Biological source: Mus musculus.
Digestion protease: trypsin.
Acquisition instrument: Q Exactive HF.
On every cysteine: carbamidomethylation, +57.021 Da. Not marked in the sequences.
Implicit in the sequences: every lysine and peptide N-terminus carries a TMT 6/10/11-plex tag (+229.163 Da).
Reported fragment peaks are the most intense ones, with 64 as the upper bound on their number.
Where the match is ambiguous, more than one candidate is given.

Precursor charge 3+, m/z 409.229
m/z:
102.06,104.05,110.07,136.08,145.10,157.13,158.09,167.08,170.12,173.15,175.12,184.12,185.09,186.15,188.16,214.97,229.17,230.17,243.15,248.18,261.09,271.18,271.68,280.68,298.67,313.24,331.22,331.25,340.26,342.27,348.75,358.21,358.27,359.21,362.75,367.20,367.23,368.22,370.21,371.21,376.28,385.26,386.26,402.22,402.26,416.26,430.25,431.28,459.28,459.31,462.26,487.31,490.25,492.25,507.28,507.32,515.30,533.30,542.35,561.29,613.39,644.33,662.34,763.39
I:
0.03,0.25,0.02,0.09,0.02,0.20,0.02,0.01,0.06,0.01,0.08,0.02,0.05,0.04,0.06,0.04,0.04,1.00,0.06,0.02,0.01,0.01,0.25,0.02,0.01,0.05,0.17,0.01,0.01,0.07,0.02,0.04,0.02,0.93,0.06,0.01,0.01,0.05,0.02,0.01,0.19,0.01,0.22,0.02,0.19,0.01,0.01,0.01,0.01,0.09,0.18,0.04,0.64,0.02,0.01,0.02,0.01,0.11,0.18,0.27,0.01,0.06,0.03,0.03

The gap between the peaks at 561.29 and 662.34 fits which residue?
Gap: 101.05 | Match: threonine (T) | Residue mass: 101.05

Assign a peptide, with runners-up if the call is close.
EAMTMGK (prob. 0.90)

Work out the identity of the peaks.
376.28 [y1], 359.21 [b1], 430.25 [b2], 561.29 [b3], 662.34 [b4], 358.27 [y1-H2O], 644.33 [b4-H2O], 331.22 [a1], 402.26 [a2], 533.30 [a3], 102.06 [immonium E], 104.05 [immonium M], 230.17 [cleaved tag]

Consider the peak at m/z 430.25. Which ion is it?
That's b2 at m/z 430.25, in other words the first 2 residues (EA), charge 1+.

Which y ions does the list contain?
y1.

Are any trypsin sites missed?
The peptide contains none.

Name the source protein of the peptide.
DENN domain-containing protein 10 (Dennd10, Q9D8N2), residues 268 to 274.